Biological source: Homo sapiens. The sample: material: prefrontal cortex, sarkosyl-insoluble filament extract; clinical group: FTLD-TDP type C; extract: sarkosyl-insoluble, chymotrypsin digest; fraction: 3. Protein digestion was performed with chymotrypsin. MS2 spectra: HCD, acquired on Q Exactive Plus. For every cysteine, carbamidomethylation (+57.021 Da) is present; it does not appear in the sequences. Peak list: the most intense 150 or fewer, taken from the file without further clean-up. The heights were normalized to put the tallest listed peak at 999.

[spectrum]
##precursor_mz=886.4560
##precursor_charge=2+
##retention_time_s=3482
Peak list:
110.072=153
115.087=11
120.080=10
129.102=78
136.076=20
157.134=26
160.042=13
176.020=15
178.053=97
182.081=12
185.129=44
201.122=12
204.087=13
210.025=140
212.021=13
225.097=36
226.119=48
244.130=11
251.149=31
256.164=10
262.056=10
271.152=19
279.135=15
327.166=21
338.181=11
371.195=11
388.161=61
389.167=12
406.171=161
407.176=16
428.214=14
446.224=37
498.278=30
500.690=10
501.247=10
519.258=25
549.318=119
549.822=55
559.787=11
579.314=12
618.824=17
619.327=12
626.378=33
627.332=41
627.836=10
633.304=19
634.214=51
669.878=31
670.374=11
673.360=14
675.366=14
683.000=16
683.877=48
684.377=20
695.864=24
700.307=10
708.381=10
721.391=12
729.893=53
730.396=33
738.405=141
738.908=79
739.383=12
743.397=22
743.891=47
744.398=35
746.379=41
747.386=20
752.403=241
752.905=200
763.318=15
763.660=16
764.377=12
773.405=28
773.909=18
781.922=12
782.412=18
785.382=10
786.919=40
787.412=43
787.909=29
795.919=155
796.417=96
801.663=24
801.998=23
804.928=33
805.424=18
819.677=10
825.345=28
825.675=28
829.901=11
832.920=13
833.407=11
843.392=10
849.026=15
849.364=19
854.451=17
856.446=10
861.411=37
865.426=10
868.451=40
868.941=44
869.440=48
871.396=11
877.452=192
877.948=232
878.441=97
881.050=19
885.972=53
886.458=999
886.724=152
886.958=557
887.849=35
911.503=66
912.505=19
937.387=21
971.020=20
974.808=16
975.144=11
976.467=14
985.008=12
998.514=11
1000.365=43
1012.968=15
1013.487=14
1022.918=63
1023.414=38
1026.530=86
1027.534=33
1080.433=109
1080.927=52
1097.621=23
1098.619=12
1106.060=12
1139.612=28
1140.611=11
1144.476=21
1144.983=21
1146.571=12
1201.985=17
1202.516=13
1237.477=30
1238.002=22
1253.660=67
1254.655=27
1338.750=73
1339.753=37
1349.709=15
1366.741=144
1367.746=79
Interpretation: NRVQKAVDDLNLHSY [99%]
Modified residues: none; Monoisotopic mass: 1770.9013 Da; Mass error: -2.2 ppm; Cleavages seen: 10 of 14; Protein: Cytoplasmic dynein 1 heavy chain 1 (DYNC1H1, Q14204); Residues: 879-893; Taxon: Homo sapiens
Fragment assignments: [(110.072, "Imm-H"), (136.076, "Imm-Y"), (182.081, "y1"), (225.097, "int(HS)"), (251.149, "int(LH)"), (271.152, "b2"), (338.181, "int(LHS)"), (388.161, "y3-H2O"), (389.167, "y3-H2O isotope"), (406.171, "y3"), (407.176, "y3 isotope"), (498.278, "b4"), (501.247, "y4-H2O"), (519.258, "y4"), (618.824, "b11-NH3^2+"), (619.327, "b11-NH3^2+ isotope"), (626.378, "b5"), (627.332, "b11^2+"), (627.836, "b11^2+ isotope"), (633.304, "y5"), (675.366, "b12-NH3^2+"), (683.877, "b12^2+"), (684.377, "b12^2+ isotope"), (743.397, "b13-H2O^2+"), (743.891, "b13-NH3^2+"), (744.398, "b13-NH3^2+ isotope"), (746.379, "y6"), (747.386, "y6 isotope"), (752.403, "b13^2+"), (752.905, "b13^2+ isotope"), (786.919, "b14-H2O^2+"), (787.412, "b14-NH3^2+"), (787.909, "b14-NH3^2+ isotope"), (795.919, "b14^2+"), (796.417, "b14^2+ isotope"), (843.392, "y7-H2O"), (861.411, "y7"), (877.452, "precursor-H2O^2+"), (877.948, "precursor-NH3^2+"), (886.458, "precursor^2+"), (886.958, "precursor^2+ isotope"), (911.503, "b8"), (912.505, "b8 isotope"), (1026.530, "b9"), (1027.534, "b9 isotope"), (1139.612, "b10"), (1140.611, "b10 isotope"), (1253.660, "b11"), (1254.655, "b11 isotope"), (1338.750, "a12"), (1339.753, "a12 isotope"), (1349.709, "b12-NH3"), (1366.741, "b12"), (1367.746, "b12 isotope")]